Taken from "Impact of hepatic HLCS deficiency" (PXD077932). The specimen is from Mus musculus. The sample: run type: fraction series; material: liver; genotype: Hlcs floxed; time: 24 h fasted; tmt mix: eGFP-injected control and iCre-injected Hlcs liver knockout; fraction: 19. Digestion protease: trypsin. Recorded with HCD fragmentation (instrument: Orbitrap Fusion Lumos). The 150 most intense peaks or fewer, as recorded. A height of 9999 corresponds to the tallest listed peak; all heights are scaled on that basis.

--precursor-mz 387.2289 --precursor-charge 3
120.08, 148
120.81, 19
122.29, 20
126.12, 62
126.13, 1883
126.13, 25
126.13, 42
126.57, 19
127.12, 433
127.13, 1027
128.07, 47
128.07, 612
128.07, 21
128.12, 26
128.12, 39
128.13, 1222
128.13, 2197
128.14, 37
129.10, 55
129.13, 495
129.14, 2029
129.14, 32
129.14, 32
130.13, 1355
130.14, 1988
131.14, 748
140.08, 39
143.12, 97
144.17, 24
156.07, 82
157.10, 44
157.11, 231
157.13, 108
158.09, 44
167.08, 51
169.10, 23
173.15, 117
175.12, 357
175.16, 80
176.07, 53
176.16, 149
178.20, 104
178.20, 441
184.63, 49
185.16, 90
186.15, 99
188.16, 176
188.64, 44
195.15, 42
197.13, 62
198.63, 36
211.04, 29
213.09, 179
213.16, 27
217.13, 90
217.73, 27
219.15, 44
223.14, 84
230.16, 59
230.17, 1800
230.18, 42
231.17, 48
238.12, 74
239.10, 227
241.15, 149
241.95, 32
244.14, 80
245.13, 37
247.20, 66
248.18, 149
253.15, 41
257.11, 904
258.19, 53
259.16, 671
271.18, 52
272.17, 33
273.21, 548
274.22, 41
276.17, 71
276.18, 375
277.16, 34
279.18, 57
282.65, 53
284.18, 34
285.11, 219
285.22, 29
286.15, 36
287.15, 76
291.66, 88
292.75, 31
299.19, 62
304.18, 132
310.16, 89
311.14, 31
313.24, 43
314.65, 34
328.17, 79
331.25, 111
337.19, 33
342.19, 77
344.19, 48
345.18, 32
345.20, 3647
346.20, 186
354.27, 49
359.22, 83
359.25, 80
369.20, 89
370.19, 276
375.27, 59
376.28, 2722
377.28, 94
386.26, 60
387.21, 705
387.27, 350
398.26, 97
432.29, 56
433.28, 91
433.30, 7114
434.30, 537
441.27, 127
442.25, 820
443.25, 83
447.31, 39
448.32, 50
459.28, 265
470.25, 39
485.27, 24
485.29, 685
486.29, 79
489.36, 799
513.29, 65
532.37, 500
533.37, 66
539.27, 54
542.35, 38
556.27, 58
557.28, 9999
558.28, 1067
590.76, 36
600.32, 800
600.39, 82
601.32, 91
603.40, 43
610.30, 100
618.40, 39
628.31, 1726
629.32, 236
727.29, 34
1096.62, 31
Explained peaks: 126.12 (reporter ion); 126.13 (reporter ion); 126.13 (reporter ion); 126.13 (reporter ion); 127.12 (reporter ion); 127.13 (reporter ion); 128.12 (reporter ion); 128.12 (reporter ion); 128.13 (reporter ion); 128.13 (reporter ion); 128.14 (reporter ion); 129.10 (int(VG-CO)); 129.13 (reporter ion); 129.14 (reporter ion); 129.14 (reporter ion); 129.14 (reporter ion); 130.13 (reporter ion); 130.14 (reporter ion); 131.14 (reporter ion); 157.10 (int(VG)); 188.64 (y1^2); 213.09 (int(PD)); 230.17 (whole tag); 231.17 (whole tag 13C); 345.20 (b1); 346.20 (b1 13C); 359.25 (y1-NH3); 376.28 (y1); 377.28 (y1 13C); 433.30 (y2); 434.30 (y2 13C); 442.25 (b2); 443.25 (b2 13C); 532.37 (y3); 533.37 (y3 13C); 539.27 (b3-H2O); 557.28 (b3); 558.28 (b3 13C); 600.32 (a4); 601.32 (a4 13C); 603.40 (y4); 610.30 (b4-H2O); 628.31 (b4); 629.32 (b4 13C)
Ranked matches: {"[TMT6plex]-DPDAVGK[TMT6plex]": 0.99}
Mods: a TMT 6/10/11-plex tag on the N-terminus and a TMT 6/10/11-plex tag on K7
Explained intensity: 78%
Bonds covered: 6 of 6
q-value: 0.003
Species: Mus musculus
Precursor neutral mass: 1158.665 Da